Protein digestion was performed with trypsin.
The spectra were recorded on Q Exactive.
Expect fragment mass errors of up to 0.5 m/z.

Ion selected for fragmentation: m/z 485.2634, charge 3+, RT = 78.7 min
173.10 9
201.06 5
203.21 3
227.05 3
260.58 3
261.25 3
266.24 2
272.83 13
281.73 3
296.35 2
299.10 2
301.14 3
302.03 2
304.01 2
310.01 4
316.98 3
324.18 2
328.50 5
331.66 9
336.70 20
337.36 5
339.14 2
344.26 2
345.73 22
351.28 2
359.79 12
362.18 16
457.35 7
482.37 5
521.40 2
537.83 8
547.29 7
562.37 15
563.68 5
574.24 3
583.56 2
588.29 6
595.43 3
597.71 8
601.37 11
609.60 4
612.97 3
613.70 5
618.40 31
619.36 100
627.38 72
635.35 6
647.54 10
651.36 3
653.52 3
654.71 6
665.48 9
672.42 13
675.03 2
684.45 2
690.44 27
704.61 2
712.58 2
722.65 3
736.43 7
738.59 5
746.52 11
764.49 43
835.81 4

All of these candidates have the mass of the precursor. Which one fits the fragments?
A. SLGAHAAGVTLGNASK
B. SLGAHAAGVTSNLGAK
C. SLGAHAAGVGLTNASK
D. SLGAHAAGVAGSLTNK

Choice D (SLGAHAAGVAGSLTNK).

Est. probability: 0.99
Matched peaks: {"y2": 261.25, "y3": 362.18, "y5": 562.37, "y6": 619.36, "y7": 690.44, "y7++": 345.73, "y14++": 627.38, "b8": 665.48, "b9": 764.49, "b14++": 597.71, "y3-H2O": 344.26, "y4-H2O": 457.35, "y6-H2O": 601.37, "y7-H2O": 672.42, "y14-H2O++": 618.40, "b9-H2O": 746.52, "a2": 173.10}